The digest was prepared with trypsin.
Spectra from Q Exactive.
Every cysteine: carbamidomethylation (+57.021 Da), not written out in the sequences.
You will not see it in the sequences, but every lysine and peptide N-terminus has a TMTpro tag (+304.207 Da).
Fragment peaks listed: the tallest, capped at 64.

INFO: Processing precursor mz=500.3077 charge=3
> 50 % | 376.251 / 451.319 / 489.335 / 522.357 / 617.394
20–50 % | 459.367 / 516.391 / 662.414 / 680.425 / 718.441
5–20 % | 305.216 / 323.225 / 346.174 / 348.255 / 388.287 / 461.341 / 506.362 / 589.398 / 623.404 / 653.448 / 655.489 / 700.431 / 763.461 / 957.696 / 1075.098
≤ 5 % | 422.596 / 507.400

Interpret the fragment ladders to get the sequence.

The precursor at m/z 500.3077 with charge 3+ has a neutral mass of 1497.901 Da.

Start at 19.018 (water plus a proton) and follow the y series from the C-terminus:
y1 451.319: +432.301 = K(+304.21)
y2 522.357: +71.038 = A
y3 623.404: +101.047 = T
y4 680.425: +57.021 = G
What is left from the last y ion to MH+: 818.48 = residues not identified by this step

With a proton (1.007) as the starting point, the b ladder from the N-terminus reads:
b1 376.251: +375.244 = A with the terminal +304.21
b2 489.335: +113.084 = L/I
b3 617.394: +128.059 = Q
b4 718.441: +101.047 = T

Between the cleavages of b 718.441 and y 680.425, by the precursor mass: 101.05 = T

ALQTTGTAK is the matched peptide, and its calculated mass is 1497.901 Da. The ladders do not distinguish L from I.

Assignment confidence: 99%
Peak labels:
y1+ 451.319
b2+ 489.335
b3+ 617.394
b1+ 376.251
y2+ 522.357
y4+ 680.425
y4-H2O+ 662.414
b4+ 718.441
y3+ 623.404
b4-H2O+ 700.431
y5-H2O+ 763.461
tag ion 305.216
a1+ 348.255
a2+ 461.341
a3+ 589.398